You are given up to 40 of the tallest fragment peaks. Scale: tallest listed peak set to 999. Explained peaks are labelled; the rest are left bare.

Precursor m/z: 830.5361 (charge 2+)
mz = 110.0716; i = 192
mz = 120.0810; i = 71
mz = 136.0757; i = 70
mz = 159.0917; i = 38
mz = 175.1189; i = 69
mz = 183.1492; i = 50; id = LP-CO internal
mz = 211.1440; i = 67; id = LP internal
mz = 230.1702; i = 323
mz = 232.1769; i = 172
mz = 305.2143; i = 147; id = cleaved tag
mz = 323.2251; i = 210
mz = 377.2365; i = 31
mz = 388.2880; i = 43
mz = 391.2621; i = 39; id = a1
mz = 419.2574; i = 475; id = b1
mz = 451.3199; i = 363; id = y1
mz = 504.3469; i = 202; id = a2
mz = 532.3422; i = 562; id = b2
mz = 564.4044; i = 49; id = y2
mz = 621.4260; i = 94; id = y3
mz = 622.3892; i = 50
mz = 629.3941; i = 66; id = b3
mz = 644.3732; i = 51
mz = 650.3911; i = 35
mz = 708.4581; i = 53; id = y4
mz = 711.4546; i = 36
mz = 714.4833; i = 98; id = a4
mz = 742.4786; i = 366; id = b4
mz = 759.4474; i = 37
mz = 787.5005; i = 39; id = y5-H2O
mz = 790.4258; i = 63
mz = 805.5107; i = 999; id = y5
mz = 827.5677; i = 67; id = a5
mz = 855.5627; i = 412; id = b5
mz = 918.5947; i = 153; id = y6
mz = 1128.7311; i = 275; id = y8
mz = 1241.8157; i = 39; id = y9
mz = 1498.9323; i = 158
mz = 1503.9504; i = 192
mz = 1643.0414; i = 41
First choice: [+304.2071]-NLPIIPSGIK[+304.2071]
Confidence in the match: 0.99
Modified residues: a TMTpro tag on the N-terminus and a TMTpro tag on K10
Formula: C65[13C]14H136N14[15N]4O19
Precursor error: -0.2 ppm
Share of listed intensity explained: 71%
Bond coverage: 9 of 9
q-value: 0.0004
Species: Python bivittatus
Precursor neutral mass: 1659.058 Da

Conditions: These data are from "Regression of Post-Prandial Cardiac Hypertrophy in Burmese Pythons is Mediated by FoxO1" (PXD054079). Sample organism: Python bivittatus. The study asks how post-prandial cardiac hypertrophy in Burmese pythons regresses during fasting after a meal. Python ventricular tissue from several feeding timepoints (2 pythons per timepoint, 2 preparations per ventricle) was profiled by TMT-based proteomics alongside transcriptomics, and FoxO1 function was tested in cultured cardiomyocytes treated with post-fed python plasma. The sample: material: heart ventricle tissue; mixed: pooled feeding timepoints (TMT multiplex). Digested with trypsin. Acquisition was done on Q Exactive HF-X. Where isotope peaks gave a fragment's charge, it was converted to its singly charged m/z.